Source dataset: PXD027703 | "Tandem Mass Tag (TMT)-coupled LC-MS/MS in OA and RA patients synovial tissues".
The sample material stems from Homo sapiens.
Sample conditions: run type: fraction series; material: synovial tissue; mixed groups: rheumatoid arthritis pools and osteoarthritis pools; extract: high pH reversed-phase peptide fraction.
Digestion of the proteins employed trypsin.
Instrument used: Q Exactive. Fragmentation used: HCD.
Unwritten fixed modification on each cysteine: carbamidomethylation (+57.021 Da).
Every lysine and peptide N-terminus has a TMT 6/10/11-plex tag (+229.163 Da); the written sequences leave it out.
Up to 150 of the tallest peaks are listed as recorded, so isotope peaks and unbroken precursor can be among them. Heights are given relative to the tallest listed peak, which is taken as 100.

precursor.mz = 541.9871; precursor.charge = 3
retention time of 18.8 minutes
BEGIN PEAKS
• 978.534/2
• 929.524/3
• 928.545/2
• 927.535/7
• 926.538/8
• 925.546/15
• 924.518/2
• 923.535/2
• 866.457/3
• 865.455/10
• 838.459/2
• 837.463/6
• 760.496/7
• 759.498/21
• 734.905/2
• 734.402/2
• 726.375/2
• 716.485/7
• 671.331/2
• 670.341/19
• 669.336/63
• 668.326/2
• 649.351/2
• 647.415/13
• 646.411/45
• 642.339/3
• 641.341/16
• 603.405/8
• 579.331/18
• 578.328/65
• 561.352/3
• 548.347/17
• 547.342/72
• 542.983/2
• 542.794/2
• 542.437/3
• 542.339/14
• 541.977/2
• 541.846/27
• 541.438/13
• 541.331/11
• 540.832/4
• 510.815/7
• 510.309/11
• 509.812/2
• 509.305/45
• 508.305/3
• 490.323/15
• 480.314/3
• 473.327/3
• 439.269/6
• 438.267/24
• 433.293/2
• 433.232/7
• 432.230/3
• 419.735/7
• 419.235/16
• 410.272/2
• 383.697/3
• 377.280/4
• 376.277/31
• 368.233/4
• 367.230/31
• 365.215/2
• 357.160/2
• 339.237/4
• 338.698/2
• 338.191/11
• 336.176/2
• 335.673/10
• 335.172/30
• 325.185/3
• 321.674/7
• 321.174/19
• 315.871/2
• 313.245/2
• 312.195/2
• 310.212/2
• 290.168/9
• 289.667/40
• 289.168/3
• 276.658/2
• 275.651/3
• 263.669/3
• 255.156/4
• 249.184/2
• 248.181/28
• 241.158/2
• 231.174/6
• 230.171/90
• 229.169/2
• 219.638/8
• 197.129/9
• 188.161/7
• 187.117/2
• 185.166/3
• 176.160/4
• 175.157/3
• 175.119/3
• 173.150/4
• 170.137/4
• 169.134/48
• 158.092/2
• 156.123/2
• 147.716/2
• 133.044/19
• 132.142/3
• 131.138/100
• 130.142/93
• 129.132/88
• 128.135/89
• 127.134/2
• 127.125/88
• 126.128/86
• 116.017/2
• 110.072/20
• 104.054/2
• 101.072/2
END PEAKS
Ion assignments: 376.277 (y1), 490.323 (y2), 547.342 (y3), 646.411 (y4), 759.498 (y5), 367.230 (b1), 438.267 (b2), 219.638 (b2++), 509.305 (b3), 255.156 (b3++), 669.336 (b4), 335.172 (b4++), 383.697 (b5++), 865.455 (b6), 433.232 (b6++), 978.534 (b7), 339.237 (a1), 410.272 (a2), 641.341 (a4), 837.463 (a6), 169.134 (int(PV-CO)), 197.129 (int(PV)), 310.212 (int(PVL)), 357.160 (int(CPV)), 110.072 (imm(H)), 133.044 (imm(C(cam))), 230.171 (cleaved tag), 126.128 (reporter), 127.125 (reporter), 127.134 (reporter), 128.135 (reporter), 129.132 (reporter), 130.142 (reporter), 131.138 (reporter), 132.142 (reporter iso1), 170.137 (int(PV-CO) iso1), 231.174 (cleaved tag iso1), 335.673 (b4++ iso1), 336.176 (b4++ iso2), 368.233 (b1 iso1), 377.280 (y1 iso1), 439.269 (b2 iso1), 510.309 (b3 iso1), 548.347 (y3 iso1), 642.339 (a4 iso1), 647.415 (y4 iso1), 670.341 (b4 iso1), 760.496 (y5 iso1), 838.459 (a6 iso1), 866.457 (b6 iso1)
Sequences that fit:
#1 HAACPVLVGNK, 0.99
PTMs: only the fixed ones | Mass error: +3.8 ppm | Intensity explained: 74% | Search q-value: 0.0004 | Protein: Prolyl 4-hydroxylase subunit alpha-1 (P4HA1, P13674) | Protein's organism: Homo sapiens | Order not shown by the fragments: none